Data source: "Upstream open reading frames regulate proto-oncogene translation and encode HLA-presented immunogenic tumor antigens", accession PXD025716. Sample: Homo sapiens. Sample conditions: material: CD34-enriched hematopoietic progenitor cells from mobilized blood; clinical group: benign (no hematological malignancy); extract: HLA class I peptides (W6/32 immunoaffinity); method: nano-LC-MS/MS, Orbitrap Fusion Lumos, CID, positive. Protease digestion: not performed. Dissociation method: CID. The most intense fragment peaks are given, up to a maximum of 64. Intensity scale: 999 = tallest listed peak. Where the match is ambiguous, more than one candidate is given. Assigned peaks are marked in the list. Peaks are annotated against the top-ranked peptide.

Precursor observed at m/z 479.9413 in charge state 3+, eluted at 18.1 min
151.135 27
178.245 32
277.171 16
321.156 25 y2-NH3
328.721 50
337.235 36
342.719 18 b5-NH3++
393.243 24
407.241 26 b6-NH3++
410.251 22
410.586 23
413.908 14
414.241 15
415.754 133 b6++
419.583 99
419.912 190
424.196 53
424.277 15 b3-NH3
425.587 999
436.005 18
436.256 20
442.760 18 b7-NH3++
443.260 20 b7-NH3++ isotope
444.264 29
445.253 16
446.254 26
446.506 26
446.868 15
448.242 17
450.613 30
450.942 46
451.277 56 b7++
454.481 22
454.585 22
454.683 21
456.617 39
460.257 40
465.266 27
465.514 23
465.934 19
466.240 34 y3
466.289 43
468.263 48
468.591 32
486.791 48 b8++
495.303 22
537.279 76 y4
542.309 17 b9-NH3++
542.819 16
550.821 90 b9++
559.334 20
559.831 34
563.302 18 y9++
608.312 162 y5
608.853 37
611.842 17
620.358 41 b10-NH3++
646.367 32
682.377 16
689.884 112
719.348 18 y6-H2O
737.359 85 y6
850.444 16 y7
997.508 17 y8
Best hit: RRKFIEAAQRY (99%)
Modified residues: none
Formula: C64H104N22O16
Theoretical neutral mass: 1436.8001 Da
Mass error: +1.4 ppm
Bonds covered: 8 of 10
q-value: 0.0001
Protein match: COP9 signalosome complex subunit 4 (COPS4, Q9BT78)
Precursor neutral mass: 1436.802 Da
Order not shown by the fragments: R10-Y11